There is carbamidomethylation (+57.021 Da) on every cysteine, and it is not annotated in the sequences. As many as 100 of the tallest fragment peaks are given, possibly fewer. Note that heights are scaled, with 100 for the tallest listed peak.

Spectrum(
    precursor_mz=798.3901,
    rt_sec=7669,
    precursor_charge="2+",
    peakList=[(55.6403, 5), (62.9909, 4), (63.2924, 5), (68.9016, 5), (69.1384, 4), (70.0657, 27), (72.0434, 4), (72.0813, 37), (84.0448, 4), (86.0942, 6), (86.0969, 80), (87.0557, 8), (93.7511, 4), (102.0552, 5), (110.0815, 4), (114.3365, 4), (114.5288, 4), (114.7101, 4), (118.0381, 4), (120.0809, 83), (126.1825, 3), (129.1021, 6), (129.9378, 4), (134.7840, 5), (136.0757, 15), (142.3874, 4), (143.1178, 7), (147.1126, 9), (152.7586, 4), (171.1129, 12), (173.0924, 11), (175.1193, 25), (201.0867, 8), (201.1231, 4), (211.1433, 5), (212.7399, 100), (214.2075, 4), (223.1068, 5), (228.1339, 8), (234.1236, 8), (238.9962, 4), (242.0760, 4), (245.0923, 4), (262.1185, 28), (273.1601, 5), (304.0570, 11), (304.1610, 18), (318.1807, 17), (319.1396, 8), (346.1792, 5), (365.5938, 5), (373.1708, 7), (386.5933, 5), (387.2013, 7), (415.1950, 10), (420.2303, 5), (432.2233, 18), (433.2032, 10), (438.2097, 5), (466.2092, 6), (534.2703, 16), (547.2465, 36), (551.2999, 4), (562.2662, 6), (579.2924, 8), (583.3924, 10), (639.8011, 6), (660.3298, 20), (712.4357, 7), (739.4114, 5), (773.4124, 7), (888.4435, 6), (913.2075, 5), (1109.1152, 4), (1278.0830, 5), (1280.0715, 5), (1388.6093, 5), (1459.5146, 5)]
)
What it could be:
1) LGFNFEDLLNEER (high, 99%)
PTMs: none
Matched intensity: 50%
From protein: Alpha-1,4 glucan phosphorylase (CNAG_06666, J9VRE2)
Order taken from the database: L1-G2
Peak labels:
m/z 84.0448: Imm-E-H2O
m/z 86.0969: Imm-L/I
m/z 87.0557: Imm-N
m/z 102.0552: Imm-E
m/z 120.0809: Imm-F
m/z 143.1178: a2
m/z 171.1129: b2
m/z 175.1193: y1
m/z 228.1339: int(LN)
m/z 234.1236: int(FN-CO)
m/z 262.1185: int(FN)
m/z 304.1610: y2
m/z 318.1807: b3
m/z 319.1396: int(GFN)
m/z 415.1950: b4-NH3
m/z 432.2233: b4
m/z 433.2032: y3
m/z 466.2092: int(GFNF)
m/z 547.2465: y4
m/z 551.2999: a5
m/z 562.2662: b5-NH3
m/z 579.2924: b5
m/z 639.8011: y10++
m/z 660.3298: y5
m/z 773.4124: y6
m/z 888.4435: y7

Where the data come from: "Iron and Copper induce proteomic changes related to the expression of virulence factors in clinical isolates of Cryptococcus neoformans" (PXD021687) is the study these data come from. Taxonomy: Cryptococcus neoformans VNI. Conditions of this sample: strain: clinical isolate 2807 (VNI); material: cytoplasmic protein extract of yeast cells; medium: minimal medium. Enzymatic digestion was performed using trypsin. Measured on Q Exactive HF.